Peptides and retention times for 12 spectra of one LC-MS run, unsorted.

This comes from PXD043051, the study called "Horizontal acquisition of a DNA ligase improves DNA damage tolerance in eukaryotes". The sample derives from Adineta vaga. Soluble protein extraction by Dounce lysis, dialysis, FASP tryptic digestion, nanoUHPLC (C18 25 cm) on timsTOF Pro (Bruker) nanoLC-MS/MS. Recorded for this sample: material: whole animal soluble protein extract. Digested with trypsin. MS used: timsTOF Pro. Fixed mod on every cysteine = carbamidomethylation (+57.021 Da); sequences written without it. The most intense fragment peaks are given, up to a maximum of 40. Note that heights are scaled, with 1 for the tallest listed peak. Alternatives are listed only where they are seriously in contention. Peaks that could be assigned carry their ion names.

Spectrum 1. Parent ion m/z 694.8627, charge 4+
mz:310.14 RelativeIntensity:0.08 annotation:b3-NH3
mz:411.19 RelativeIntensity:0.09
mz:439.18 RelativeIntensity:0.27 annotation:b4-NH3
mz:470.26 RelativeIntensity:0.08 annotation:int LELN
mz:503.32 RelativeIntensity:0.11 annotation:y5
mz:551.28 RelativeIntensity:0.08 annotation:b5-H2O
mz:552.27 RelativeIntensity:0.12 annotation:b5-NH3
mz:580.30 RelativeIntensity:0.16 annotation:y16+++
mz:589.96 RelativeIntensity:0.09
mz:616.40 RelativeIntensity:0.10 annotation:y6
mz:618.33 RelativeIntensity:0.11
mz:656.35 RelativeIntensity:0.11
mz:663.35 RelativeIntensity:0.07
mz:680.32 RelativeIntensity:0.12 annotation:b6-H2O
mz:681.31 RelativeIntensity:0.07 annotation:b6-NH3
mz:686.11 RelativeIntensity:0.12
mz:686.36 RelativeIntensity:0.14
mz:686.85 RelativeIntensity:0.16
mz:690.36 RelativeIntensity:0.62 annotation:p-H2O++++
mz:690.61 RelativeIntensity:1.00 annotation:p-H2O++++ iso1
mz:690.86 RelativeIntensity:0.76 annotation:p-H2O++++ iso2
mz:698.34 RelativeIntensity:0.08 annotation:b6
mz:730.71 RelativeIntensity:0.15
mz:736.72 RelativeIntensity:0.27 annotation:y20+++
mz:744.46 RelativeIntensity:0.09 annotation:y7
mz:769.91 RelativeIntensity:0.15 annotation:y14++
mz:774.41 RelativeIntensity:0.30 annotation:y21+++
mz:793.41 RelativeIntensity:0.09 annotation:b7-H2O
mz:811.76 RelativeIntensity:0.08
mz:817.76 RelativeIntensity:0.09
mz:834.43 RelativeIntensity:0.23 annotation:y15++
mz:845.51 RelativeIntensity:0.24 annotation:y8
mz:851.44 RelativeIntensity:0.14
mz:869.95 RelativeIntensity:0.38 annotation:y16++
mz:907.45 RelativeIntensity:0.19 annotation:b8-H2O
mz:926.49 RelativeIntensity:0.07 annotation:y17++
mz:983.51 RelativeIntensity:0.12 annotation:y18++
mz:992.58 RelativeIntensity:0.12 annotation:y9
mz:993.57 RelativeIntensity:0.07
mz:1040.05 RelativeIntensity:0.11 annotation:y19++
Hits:
#1 QPTELELNIAEHQGSHFTQIATALK	very high
RT: 66.7 min

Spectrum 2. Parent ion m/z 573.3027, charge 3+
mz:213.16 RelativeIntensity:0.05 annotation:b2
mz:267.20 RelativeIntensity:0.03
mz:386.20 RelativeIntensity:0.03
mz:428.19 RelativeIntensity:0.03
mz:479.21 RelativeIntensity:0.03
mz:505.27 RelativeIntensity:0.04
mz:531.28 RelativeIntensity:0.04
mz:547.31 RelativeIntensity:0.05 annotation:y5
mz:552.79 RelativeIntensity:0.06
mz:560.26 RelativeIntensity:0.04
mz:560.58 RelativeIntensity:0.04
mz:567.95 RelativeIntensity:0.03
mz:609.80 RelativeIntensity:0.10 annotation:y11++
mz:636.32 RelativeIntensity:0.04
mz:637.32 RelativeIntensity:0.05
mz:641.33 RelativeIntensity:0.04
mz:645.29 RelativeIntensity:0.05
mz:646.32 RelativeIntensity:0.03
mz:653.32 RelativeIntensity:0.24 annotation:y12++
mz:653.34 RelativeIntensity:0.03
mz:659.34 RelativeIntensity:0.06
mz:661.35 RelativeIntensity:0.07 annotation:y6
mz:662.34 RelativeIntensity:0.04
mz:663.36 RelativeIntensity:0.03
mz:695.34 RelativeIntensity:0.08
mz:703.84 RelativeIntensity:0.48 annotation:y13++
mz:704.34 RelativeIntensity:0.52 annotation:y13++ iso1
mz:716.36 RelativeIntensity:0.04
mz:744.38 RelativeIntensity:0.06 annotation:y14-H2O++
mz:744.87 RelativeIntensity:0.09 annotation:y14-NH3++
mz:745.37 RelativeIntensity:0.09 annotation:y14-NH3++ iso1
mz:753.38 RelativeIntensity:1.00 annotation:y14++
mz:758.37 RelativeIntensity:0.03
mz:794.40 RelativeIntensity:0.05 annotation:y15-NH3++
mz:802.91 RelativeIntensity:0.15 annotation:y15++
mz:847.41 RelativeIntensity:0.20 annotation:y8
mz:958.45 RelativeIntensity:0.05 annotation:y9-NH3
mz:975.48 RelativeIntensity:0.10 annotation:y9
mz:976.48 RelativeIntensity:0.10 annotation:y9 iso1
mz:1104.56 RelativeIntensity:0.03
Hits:
#1 LVVTSDKQGENSLAEK	very high
RT: 22.8 min

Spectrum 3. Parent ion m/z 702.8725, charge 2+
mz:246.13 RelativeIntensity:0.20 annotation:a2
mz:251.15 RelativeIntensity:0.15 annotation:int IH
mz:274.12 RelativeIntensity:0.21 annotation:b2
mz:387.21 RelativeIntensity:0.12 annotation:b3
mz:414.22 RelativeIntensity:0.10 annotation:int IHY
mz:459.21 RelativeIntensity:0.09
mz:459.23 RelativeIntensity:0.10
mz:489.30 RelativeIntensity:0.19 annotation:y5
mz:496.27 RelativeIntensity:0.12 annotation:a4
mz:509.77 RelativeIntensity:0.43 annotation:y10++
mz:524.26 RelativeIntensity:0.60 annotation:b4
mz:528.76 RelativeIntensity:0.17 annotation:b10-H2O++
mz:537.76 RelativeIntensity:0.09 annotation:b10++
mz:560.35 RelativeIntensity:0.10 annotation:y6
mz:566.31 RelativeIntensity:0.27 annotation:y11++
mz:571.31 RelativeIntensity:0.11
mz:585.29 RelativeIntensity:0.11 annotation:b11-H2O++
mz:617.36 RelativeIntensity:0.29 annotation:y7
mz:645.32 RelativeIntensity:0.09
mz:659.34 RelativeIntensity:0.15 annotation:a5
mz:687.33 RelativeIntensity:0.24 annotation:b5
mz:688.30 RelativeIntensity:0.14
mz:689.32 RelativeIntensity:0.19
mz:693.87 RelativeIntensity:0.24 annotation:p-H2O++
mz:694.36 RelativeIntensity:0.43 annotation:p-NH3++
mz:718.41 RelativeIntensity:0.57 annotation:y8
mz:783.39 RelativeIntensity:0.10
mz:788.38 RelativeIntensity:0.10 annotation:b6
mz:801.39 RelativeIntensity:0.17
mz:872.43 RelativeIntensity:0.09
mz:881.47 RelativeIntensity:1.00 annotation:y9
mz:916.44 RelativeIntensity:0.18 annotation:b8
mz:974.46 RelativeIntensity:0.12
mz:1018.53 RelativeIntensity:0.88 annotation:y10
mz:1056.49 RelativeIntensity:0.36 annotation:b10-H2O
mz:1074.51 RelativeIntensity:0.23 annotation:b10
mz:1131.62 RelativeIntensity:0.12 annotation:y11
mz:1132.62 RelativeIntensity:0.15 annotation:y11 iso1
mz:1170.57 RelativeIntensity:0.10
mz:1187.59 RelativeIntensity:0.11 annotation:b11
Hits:
#1 CLIHYTGAGTLAK	very high
RT: 33.6 min

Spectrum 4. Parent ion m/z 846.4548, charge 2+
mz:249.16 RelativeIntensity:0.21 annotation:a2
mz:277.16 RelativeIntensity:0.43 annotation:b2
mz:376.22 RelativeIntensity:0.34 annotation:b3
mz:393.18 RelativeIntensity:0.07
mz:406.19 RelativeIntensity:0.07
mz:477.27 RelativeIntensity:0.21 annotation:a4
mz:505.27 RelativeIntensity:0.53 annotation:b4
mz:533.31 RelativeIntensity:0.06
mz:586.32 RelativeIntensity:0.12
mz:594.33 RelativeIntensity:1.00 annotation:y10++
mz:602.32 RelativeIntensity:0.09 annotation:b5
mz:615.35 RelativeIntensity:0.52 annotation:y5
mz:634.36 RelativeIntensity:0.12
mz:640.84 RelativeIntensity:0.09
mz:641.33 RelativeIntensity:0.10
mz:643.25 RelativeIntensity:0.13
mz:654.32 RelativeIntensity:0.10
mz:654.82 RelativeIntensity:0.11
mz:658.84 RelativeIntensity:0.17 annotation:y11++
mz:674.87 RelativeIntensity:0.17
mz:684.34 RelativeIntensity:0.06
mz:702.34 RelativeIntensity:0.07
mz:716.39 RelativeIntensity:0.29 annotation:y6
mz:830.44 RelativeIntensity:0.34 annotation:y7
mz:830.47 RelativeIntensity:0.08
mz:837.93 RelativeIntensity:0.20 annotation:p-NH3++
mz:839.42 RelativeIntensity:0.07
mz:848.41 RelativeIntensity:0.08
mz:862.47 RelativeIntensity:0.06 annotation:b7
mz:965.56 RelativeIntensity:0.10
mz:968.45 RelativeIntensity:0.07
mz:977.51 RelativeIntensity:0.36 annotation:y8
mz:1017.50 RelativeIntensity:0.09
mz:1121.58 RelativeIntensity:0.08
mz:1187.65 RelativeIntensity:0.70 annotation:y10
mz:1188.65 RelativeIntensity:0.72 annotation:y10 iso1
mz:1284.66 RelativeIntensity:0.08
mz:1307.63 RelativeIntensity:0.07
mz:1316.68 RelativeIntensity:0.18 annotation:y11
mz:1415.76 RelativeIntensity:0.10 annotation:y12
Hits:
#1 YLVEPLFNTPTLER	very high
RT: 76.6 min

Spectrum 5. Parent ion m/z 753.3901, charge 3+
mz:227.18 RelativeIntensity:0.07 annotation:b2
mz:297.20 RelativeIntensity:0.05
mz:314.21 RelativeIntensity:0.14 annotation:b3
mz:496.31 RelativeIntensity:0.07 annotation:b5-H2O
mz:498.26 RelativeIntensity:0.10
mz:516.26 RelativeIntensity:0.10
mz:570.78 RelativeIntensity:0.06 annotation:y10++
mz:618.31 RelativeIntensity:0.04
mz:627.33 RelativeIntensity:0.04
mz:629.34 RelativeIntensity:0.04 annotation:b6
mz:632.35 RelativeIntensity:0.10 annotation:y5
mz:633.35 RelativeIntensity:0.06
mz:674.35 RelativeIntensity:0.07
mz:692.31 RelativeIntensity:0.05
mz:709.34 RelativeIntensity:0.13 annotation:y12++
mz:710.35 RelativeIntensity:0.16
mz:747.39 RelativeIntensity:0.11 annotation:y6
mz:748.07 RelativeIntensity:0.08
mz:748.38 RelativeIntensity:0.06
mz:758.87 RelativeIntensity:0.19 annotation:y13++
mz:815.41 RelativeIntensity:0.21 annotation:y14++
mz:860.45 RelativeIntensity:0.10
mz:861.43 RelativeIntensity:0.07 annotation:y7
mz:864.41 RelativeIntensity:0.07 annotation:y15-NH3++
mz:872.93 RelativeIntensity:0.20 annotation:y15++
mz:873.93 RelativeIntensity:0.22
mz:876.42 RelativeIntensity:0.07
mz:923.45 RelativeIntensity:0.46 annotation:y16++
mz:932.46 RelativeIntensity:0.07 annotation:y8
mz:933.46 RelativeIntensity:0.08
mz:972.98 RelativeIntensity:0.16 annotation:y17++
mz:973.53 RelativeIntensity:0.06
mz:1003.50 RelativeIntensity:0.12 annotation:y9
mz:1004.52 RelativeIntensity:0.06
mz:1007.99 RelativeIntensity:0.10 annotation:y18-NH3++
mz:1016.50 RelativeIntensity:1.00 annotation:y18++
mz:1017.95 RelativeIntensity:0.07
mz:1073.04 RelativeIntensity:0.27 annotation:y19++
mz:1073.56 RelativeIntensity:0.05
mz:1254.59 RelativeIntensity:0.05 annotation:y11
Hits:
#1 ILSVTDLVYNHAANDCALLR	very high
RT: 76.3 min

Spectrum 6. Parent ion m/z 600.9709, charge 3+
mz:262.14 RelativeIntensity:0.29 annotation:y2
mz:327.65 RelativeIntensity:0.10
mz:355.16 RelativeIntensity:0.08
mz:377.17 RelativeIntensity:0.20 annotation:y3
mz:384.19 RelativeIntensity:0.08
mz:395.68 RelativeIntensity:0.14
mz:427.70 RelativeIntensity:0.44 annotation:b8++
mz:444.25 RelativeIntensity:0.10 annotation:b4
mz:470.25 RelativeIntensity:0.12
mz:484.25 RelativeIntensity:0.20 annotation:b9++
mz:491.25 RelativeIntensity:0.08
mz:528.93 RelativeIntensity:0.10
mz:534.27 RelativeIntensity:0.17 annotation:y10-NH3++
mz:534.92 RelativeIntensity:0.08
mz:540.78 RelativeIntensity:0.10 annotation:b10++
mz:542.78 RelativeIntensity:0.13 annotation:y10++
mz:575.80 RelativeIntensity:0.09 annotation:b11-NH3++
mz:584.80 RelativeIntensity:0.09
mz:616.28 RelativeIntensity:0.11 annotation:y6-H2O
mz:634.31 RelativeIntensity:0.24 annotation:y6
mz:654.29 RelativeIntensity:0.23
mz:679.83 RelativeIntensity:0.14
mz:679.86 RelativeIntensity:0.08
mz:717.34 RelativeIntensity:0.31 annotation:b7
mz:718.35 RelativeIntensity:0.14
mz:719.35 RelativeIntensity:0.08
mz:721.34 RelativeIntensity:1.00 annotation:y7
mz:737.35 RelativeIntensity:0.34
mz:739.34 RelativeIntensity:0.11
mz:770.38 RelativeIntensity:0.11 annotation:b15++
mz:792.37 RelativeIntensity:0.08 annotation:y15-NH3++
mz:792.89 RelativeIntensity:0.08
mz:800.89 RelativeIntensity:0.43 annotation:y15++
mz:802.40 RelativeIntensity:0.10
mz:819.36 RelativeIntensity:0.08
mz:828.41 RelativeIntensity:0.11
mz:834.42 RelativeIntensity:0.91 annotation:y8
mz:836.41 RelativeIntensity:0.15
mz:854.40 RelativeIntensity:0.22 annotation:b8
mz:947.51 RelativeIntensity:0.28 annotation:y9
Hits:
#1 SLKDGSEHIISGSIDDK	very high
RT: 31.9 min

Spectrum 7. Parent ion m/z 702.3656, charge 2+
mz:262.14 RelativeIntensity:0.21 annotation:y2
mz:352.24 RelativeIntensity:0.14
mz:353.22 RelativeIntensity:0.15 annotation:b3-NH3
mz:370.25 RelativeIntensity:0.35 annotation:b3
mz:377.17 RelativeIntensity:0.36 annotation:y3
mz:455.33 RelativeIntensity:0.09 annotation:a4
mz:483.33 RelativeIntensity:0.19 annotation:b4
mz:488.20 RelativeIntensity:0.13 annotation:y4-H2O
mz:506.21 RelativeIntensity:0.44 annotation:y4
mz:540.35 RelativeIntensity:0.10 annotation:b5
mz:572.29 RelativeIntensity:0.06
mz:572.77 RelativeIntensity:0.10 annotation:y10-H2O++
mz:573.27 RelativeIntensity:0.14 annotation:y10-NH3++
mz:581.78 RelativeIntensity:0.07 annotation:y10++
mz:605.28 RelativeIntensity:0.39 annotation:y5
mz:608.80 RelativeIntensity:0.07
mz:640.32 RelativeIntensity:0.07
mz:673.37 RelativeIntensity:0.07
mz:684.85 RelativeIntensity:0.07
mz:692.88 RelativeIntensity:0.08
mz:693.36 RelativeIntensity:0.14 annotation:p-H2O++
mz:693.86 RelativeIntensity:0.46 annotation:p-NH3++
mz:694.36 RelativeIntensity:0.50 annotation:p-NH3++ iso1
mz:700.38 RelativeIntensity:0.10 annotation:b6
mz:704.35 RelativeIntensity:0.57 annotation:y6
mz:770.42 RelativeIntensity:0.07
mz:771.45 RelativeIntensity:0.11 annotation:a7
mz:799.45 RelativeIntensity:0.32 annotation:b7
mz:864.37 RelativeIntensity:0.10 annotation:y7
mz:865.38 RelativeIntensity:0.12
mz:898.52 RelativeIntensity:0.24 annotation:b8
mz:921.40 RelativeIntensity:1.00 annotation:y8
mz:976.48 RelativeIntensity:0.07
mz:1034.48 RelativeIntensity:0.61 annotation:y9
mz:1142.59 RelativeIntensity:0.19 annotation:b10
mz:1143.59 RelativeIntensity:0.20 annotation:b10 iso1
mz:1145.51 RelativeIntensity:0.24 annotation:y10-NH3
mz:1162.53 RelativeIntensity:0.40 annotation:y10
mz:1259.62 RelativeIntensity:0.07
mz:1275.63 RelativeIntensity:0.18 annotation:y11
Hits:
#1 KLQIGCVVEDDK	very high
RT: 31.9 min

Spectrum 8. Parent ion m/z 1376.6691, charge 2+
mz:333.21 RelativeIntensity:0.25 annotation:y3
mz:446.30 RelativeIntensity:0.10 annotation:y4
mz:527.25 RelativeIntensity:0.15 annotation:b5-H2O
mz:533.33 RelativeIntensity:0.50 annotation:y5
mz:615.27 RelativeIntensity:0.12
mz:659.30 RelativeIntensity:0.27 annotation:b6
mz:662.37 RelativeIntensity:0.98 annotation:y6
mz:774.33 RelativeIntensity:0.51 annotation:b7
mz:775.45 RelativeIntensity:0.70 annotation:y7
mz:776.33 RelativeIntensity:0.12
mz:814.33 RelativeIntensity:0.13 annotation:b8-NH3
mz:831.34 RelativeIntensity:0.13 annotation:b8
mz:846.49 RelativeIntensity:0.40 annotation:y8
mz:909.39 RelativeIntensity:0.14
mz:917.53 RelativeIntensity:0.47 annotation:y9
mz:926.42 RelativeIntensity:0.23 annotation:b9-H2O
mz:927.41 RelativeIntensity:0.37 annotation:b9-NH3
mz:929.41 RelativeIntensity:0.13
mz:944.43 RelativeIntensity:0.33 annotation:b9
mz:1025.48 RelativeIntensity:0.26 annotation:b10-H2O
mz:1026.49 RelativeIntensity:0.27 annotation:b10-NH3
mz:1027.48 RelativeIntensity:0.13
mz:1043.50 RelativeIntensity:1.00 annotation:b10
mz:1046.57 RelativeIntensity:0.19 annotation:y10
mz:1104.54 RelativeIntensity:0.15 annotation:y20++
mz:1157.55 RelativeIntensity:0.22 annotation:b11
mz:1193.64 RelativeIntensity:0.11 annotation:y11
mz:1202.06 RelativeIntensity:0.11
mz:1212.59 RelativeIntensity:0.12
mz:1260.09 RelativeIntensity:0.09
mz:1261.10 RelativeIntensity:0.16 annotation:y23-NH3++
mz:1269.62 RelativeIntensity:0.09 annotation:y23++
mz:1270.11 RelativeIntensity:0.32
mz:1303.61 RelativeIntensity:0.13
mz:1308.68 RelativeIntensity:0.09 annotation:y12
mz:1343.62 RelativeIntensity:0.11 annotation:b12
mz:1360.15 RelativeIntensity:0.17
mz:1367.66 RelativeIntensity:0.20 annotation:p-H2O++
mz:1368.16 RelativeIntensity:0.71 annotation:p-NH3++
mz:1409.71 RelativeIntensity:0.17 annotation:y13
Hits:
#1 TLDTNNDGLVNWTDFEAAIESIVSK	very high
RT: 100.6 min

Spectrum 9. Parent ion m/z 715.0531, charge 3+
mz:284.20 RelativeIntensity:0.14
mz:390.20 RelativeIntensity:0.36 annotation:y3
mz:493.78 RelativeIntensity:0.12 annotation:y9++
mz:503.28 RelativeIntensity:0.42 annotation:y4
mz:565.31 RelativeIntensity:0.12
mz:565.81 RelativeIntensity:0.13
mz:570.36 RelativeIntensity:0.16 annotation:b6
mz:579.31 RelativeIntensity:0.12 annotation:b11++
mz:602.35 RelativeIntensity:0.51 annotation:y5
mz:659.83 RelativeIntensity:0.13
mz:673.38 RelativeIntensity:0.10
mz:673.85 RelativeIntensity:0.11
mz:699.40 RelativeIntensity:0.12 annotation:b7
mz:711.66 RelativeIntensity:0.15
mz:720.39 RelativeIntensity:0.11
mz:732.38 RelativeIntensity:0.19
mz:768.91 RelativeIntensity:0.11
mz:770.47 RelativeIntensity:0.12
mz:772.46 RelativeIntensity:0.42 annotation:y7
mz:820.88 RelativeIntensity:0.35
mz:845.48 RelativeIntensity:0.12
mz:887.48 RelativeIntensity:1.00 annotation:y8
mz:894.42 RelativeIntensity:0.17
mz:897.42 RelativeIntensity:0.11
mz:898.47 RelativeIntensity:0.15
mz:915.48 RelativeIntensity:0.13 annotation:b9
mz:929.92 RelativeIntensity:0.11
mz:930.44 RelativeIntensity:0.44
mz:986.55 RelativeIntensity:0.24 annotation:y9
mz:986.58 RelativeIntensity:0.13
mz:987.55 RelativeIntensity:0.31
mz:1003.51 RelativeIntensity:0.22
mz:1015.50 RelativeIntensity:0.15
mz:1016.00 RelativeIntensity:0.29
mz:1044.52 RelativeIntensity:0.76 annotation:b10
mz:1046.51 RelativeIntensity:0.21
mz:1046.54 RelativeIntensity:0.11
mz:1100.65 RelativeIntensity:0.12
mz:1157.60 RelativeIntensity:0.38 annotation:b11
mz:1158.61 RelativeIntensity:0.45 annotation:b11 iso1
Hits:
#1 KLGGTIEDTELVDGLVLDQK	very high
RT: 71.3 min

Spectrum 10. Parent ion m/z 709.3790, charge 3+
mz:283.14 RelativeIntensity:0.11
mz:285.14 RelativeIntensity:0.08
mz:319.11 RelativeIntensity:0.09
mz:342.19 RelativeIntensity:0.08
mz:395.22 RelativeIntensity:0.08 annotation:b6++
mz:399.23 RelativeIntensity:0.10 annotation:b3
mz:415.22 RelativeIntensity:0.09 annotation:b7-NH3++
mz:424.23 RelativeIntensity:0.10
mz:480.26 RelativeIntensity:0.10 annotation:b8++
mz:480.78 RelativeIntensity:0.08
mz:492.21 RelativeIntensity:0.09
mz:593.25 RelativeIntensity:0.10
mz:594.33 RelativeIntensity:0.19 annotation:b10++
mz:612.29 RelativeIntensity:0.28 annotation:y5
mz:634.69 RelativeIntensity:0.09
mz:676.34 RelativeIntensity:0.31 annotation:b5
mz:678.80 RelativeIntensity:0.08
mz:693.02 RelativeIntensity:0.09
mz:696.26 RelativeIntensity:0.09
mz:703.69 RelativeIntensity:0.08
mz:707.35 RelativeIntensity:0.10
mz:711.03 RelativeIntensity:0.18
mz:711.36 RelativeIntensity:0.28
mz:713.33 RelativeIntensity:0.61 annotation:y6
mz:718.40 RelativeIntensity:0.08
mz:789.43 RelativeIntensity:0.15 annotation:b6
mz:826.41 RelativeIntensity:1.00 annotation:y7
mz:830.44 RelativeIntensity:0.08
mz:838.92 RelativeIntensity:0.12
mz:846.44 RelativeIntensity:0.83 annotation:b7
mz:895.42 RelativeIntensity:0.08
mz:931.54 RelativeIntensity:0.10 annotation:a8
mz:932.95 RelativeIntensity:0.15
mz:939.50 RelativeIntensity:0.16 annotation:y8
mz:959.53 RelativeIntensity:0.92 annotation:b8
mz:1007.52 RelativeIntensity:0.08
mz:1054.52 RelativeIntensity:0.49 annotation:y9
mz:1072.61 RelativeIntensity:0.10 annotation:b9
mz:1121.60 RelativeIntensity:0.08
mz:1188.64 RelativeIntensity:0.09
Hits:
#1 RELYNLGIIDILTNYGMK	very high
RT: 91.4 min

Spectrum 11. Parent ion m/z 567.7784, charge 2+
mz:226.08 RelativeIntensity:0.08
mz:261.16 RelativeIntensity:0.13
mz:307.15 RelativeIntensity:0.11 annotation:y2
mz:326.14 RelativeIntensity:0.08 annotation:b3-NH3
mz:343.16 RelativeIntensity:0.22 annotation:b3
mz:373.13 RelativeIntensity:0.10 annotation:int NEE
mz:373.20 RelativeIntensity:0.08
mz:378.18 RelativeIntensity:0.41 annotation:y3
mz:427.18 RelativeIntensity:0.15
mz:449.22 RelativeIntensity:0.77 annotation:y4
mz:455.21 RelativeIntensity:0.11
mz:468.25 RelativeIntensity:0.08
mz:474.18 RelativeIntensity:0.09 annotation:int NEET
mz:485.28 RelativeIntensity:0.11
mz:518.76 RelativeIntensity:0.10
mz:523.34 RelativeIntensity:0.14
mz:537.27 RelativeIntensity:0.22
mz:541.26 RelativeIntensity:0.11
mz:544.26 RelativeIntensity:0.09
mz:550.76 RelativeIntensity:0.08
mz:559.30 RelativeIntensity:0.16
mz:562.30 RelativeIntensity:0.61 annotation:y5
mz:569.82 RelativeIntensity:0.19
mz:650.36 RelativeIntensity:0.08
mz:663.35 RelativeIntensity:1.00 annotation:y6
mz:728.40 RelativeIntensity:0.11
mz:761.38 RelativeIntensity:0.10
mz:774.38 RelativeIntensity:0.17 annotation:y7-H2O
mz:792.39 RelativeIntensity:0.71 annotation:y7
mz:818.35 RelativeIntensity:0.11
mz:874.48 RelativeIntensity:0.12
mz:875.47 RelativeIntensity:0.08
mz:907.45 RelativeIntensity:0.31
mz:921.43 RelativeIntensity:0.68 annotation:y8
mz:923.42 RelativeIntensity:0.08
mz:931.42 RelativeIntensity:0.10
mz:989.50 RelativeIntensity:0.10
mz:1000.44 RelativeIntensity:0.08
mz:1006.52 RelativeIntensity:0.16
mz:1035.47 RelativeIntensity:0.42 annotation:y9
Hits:
#1 VNEETIAACK	very high
Likely interfering peptide: KVEQLFENK, charge 2, m/z 567.81; its peaks: y2 (261.16) | b4 (485.28) | y4 (537.27) | y7 (907.45) | y8 (1006.52)
RT: 17.1 min

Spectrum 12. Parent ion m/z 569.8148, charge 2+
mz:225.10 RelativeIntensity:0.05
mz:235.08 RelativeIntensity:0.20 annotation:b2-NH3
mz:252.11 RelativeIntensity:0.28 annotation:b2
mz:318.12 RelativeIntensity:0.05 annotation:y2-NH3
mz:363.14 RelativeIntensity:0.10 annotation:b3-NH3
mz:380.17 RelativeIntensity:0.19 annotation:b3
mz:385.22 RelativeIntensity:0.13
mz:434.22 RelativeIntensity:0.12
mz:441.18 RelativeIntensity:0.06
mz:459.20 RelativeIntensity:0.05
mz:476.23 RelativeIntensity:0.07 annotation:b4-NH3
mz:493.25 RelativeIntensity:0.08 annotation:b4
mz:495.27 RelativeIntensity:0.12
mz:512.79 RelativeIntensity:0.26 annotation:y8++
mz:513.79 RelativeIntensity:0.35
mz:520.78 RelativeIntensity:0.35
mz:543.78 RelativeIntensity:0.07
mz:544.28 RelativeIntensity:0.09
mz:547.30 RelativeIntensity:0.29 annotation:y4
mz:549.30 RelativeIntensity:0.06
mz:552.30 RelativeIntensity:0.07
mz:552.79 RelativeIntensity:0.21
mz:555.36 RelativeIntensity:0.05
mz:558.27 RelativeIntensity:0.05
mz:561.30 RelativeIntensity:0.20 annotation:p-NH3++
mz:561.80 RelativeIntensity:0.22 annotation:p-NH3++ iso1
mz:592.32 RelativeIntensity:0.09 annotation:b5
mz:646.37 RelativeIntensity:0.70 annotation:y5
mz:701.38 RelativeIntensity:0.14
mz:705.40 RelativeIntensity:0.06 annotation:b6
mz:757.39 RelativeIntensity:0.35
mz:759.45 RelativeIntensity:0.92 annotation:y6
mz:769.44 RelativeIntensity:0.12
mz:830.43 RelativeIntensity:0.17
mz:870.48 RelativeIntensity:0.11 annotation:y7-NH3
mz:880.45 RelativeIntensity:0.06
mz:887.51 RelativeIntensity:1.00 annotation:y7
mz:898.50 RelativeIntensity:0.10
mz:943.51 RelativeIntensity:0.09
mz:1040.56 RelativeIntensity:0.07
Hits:
#1 NHQIVIVCR	very high
RT: 17.2 min